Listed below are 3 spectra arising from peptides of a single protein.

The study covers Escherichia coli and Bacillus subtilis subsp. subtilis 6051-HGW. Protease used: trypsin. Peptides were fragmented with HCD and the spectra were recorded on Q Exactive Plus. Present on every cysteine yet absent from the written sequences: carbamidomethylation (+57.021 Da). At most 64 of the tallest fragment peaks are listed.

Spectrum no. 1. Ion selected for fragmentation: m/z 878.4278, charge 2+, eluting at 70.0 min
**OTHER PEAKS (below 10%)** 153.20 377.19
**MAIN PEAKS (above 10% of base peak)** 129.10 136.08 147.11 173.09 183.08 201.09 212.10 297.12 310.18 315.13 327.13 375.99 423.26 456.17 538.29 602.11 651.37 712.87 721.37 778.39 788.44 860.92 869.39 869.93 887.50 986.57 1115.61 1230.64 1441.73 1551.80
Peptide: EANPNDEVVHIDLYK, very strong
Fragment annotation: {"129.10": "y(1)-H2O", "136.08": "imm. Y", "147.11": "y(1)", "173.09": "a(2)", "183.08": "b(2)-H2O", "201.09": "b(2)", "212.10": "internal NP", "297.12": "b(3)-H2O", "310.18": "y(2)", "315.13": "b(3)", "327.13": "internal PND", "423.26": "y(3)", "456.17": "internal PNDE", "538.29": "y(4)", "651.37": "y(5)", "712.87": "y(12)-NH3^2", "721.37": "y(12)^2", "778.39": "y(13)^2", "788.44": "y(6)", "869.93": "precursor-NH3^2", "887.50": "y(7)", "986.57": "y(8)", "1115.61": "y(9)", "1230.64": "y(10)", "1441.73": "y(12)"}

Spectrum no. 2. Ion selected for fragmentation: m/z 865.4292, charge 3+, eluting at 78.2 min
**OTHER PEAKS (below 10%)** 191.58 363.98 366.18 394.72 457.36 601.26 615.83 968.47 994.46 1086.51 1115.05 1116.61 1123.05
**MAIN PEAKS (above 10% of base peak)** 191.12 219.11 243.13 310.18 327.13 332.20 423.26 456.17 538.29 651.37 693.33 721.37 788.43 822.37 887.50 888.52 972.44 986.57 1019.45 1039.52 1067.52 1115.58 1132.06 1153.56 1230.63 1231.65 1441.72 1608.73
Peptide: AFIESYKEANPNDEVVHIDLYK, very strong
Fragment annotation: {"191.12": "a(2)", "219.11": "b(2)", "243.13": "internal IE", "310.18": "y(2)", "327.13": "internal PND", "332.20": "b(3)", "366.18": "internal HID", "394.72": "y(6)^2", "423.26": "y(3)", "456.17": "internal PNDE", "538.29": "y(4)", "615.83": "y(10)^2", "651.37": "y(5)", "693.33": "b(6)-H2O", "721.37": "y(12)^2", "788.43": "y(6)", "887.50": "y(7)", "968.47": "b(8)", "972.44": "b(17)^2", "986.57": "y(8)", "1039.52": "b(9)", "1067.52": "y(18)^2", "1086.51": "b(19)^2", "1123.05": "y(19)-H2O^2", "1132.06": "y(19)^2", "1153.56": "b(10)", "1230.63": "y(10)", "1441.72": "y(12)", "1608.73": "b(14)"}

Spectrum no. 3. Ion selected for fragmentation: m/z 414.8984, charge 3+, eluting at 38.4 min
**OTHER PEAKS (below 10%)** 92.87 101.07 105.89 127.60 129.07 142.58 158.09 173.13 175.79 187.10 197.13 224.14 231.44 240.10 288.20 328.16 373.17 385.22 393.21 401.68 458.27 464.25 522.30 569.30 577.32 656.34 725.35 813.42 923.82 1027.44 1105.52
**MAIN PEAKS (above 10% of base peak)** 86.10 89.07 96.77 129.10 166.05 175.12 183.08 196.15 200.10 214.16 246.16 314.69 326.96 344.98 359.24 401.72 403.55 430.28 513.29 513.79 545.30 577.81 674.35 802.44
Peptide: AQQIKEDAIAR, very strong
Fragment annotation: {"86.10": "imm. L/I", "101.07": "imm. Q", "158.09": "y(1)-NH3", "175.12": "y(1)", "183.08": "b(2)-NH3", "200.10": "b(2)", "246.16": "y(2)", "328.16": "b(3)", "359.24": "y(3)", "373.17": "internal KED", "393.21": "y(7)-NH3^2", "401.72": "y(7)^2", "430.28": "y(4)", "458.27": "y(8)^2", "513.29": "y(9)-H2O^2", "513.79": "y(9)-NH3^2", "522.30": "y(9)^2", "545.30": "y(5)", "577.32": "y(10)-H2O^2", "577.81": "y(10)-NH3^2", "656.34": "y(6)-H2O", "674.35": "y(6)", "802.44": "y(7)", "813.42": "b(7)"}

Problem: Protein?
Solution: FMN-dependent NADH:quinone oxidoreductase 2 (azoR2, O32224, Bacillus subtilis).

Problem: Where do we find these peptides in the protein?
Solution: AFIESYKEANPNDEVVHIDLYK (25-46), EANPNDEVVHIDLYK (32-46), AQQIKEDAIAR (193-203).

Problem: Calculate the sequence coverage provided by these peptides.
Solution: The covered part amounts to 33 of 211 residues (16%).